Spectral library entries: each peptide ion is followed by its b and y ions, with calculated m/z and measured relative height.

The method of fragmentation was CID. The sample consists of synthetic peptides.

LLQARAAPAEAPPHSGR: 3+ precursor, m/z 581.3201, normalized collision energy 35
175.119  1% (y1); 227.175  6% (b2)
228.619  11% (y4^2); 232.140  2% (y2)
277.146  10% (y5^2); 291.690  1% (b5^2)
319.172  8% (y3); 325.672  75% (y6^2)
327.208  2% (b6^2); 355.234  2% (b3)
361.191  31% (y7^2); 362.727  4% (b7^2)
411.253  6% (b8^2); 425.712  3% (y8^2)
426.271  2% (b4); 446.772  8% (b9^2)
456.231  10% (y4); 461.230  1% (y9^2)
509.757  16% (y10^2); 511.293  37% (b10^2)
545.275  10% (y11^2); 546.812  34% (b11^2)
553.284  57% (y5); 595.338  4% (b12^2)
643.864  2% (b13^2); 650.337  100% (y6)
653.409  3% (b6); 658.845  2% (y13^2)
694.363  12% (y14^2); 712.394  7% (b14^2)
721.374  17% (y7); 724.446  38% (b7)
755.910  2% (b15^2); 758.392  44% (y15^2)
784.421  5% (b16^2); 814.934  5% (y16^2)
821.499  4% (b8); 850.417  7% (y8)
892.536  7% (b9); 921.454  3% (y9)
1018.506  4% (y10); 1021.579  28% (b10)
1089.544  1% (y11); 1092.616  46% (b11)
1189.669  1% (b12); 1316.682  1% (y13)

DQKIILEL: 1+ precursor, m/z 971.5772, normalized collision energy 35
372.188  3% (b3); 374.229  1% (y3)
485.272  21% (b4); 487.313  2% (y4)
598.356  30% (b5); 600.397  3% (y5)
711.440  44% (b6); 728.492  10% (y6)
840.483  100% (b7); 856.550  26% (y7)

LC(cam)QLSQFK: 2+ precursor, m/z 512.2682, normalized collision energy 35
147.113  1% (y1); 255.140  1% (y4^2)
274.122  36% (b2); 294.181  17% (y2)
375.711  1% (y6^2); 402.181  18% (b3)
422.240  5% (y3); 455.726  28% (y7^2)
509.272  1% (y4); 515.265  1% (b4)
602.297  2% (b5); 622.356  28% (y5)
730.355  5% (b6); 750.414  100% (y6)
877.424  6% (b7); 910.445  6% (y7)

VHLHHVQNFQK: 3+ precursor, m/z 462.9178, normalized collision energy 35
138.089  1% (y2^2); 147.113  2% (y1)
175.613  1% (b3^2); 237.135  29% (b2)
244.142  1% (b4^2); 275.171  1% (y2)
312.672  11% (b5^2); 332.674  2% (y5^2)
350.219  11% (b3); 362.206  10% (b6^2)
382.208  5% (y6^2); 422.240  1% (y3)
426.235  4% (b7^2); 450.738  16% (y7^2)
483.257  7% (b8^2); 487.278  8% (b4)
519.267  18% (y8^2); 536.283  6% (y4)
556.791  11% (b9^2); 575.809  100% (y9^2)
620.820  16% (b10^2); 624.336  8% (b5)
644.339  7% (y10^2); 664.341  14% (y5)
723.405  2% (b6); 763.410  9% (y6)
851.464  1% (b7); 900.469  11% (y7)
965.506  1% (b8); 1037.528  1% (y8)
1112.575  1% (b9)

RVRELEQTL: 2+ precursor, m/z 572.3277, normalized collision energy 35
233.150  13% (y2); 256.177  4% (b2)
271.164  14% (b4^2); 327.706  9% (b5^2)
361.208  4% (y3); 392.227  100% (b6^2)
412.278  28% (b3); 444.743  1% (y7^2)
456.257  53% (b7^2); 490.251  2% (y4)
494.277  9% (y8^2); 506.780  30% (b8^2)
541.320  22% (b4); 603.335  3% (y5)
654.405  4% (b5); 732.377  1% (y6)
783.447  9% (b6); 888.479  3% (y7)
911.506  1% (b7); 987.547  12% (y8)
1012.553  1% (b8)

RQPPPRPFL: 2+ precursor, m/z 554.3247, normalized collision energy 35
240.140  22% (b4^2); 279.170  5% (y2)
285.167  40% (b2); 288.666  1% (b5^2)
315.192  1% (y5^2); 363.719  7% (y6^2)
366.717  62% (b6^2); 376.223  22% (y3)
382.220  6% (b3); 412.245  15% (y7^2)
476.274  3% (y8^2); 479.272  28% (b4)
488.777  72% (b8^2); 532.324  10% (y4)
576.325  2% (b5); 629.377  5% (y5)
726.430  12% (y6); 732.426  9% (b6)
823.482  100% (y7); 829.479  1% (b7)
951.541  38% (y8); 976.548  2% (b8)

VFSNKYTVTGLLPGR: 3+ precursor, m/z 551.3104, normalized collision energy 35
165.100  1% (y3^2); 175.119  4% (y1)
221.642  1% (y4^2); 232.140  1% (y2)
247.144  9% (b2); 278.184  2% (y5^2)
288.661  1% (b5^2); 306.695  6% (y6^2)
329.193  100% (y3); 334.176  1% (b3)
357.219  32% (y7^2); 370.192  1% (b6^2)
406.753  2% (y8^2); 420.716  3% (b7^2)
442.277  65% (y4); 448.219  4% (b4)
457.277  1% (y9^2); 470.250  12% (b8^2)
520.774  25% (b9^2); 555.361  3% (y5)
576.314  3% (b5); 602.856  3% (y11^2)
605.827  65% (b11^2); 612.383  61% (y6)
659.878  3% (y12^2); 662.369  77% (b12^2)
703.394  60% (y13^2); 713.430  33% (y7)
739.377  3% (b6); 739.406  3% (b14^2)
776.928  4% (y14^2); 812.499  1% (y8)
840.425  9% (b7); 913.547  1% (y9)
939.493  22% (b8); 1040.541  1% (b9)
1076.610  1% (y10); 1097.563  4% (b10)
1210.647  3% (b11); 1323.731  1% (b12)

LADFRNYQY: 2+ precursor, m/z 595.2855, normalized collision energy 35
182.081  5% (y1); 185.128  5% (b2)
300.155  6% (b3); 302.166  1% (b5^2)
310.140  8% (y2); 359.188  1% (b6^2)
372.177  1% (y5^2); 440.719  5% (b7^2)
445.711  1% (y6^2); 447.224  4% (b4)
473.203  2% (y3); 503.225  5% (y7^2)
504.749  100% (b8^2); 538.743  2% (y8^2)
603.325  5% (b5); 717.368  6% (b6)
743.347  6% (y5); 880.431  24% (b7)
890.416  6% (y6); 1005.442  20% (y7)
1008.490  22% (b8); 1076.480  2% (y8)

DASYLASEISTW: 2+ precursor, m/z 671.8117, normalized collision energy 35
187.071  1% (b2); 205.097  15% (y1)
274.103  3% (b3); 306.145  11% (y2)
393.177  36% (y3); 437.167  5% (b4)
506.261  23% (y4); 550.251  32% (b5)
621.288  83% (b6); 635.304  40% (y5)
708.320  33% (b7); 722.336  100% (y6)
793.373  39% (y7); 837.362  22% (b8)
906.457  17% (y8); 950.447  83% (b9)
1037.479  15% (b10); 1069.520  5% (y9)
1138.526  15% (b11); 1156.552  1% (y10)
1227.589  1% (y11)

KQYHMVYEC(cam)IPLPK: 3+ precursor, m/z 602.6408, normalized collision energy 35
244.166  24% (y2); 257.161  5% (b2)
279.145  4% (b4^2); 284.197  3% (y5^2)
344.665  16% (b5^2); 357.250  10% (y3)
364.212  8% (y6^2); 394.200  82% (b6^2)
420.224  4% (b3); 454.302  58% (y4)
475.731  54% (b7^2); 510.265  33% (y8^2)
540.253  73% (b8^2); 557.283  45% (b4)
559.799  27% (y9^2); 567.386  27% (y5)
620.268  25% (b9^2); 625.320  7% (y10^2)
676.810  58% (b10^2); 688.324  22% (b5)
693.849  8% (y11^2); 725.336  13% (b11^2)
727.417  61% (y6); 775.381  13% (y12^2)
781.878  49% (b12^2); 787.392  33% (b6)
830.405  38% (b13^2); 839.410  42% (y13^2)
856.460  47% (y7); 950.455  8% (b7)
1019.523  100% (y8); 1079.498  2% (b8)
1118.591  11% (y9); 1239.529  1% (b9)
1249.632  3% (y10); 1352.613  2% (b10)
1386.691  1% (y11)

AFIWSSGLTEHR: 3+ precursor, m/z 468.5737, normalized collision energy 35
156.593  1% (y2^2); 175.119  1% (y1)
219.113  12% (b2); 221.114  1% (y3^2)
271.638  1% (y4^2); 312.178  1% (y2)
328.180  1% (y5^2); 332.197  5% (b3)
356.690  1% (y6^2); 400.206  3% (y7^2)
441.220  1% (y3); 443.723  8% (y8^2)
518.276  1% (b4); 536.762  48% (y9^2)
542.268  1% (y4); 593.304  100% (y10^2)
605.308  1% (b5); 615.301  1% (b11^2)
655.352  1% (y5); 666.838  3% (y11^2)
712.374  1% (y6); 749.362  1% (b7)
799.406  1% (y7); 862.446  1% (b8)
886.438  1% (y8); 963.493  1% (b9)